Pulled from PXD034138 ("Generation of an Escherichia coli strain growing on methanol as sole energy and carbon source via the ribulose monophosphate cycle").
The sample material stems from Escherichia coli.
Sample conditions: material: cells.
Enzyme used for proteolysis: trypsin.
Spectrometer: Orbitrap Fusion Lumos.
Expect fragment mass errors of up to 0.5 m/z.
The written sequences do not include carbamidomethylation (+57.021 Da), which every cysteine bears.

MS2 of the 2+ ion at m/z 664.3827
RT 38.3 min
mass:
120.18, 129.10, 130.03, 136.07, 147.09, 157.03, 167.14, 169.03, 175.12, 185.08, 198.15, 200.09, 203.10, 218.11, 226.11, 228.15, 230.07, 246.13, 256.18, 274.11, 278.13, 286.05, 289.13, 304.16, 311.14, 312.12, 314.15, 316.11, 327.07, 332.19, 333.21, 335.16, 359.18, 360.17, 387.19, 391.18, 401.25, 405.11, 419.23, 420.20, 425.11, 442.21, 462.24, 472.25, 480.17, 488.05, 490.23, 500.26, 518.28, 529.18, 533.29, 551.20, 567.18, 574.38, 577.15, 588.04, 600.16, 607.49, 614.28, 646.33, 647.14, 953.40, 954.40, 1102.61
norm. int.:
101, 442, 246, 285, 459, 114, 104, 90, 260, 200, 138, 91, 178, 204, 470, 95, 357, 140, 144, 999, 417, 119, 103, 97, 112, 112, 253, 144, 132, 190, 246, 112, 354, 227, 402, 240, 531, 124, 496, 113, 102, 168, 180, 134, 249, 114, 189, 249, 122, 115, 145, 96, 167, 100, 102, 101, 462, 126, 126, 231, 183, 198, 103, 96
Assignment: PQTGKEITIAAAK
Conf.: very strong
Modifications: none
Formula: C58H102N16O19
Calculated mass: 1326.7507 Da
Precursor error: +0.1 ppm
Matched intensity: 17%
Bonds covered: 6 of 12
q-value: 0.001
Protein's organism: Escherichia coli
Fragment ions: 129.10 = y1-H2O; 147.09 = y1; 198.15 = a2; 200.09 = y2-H2O; 218.11 = y2; 226.11 = b2; 289.13 = y3; 327.07 = b3; 574.38 = y6; 1102.61 = y11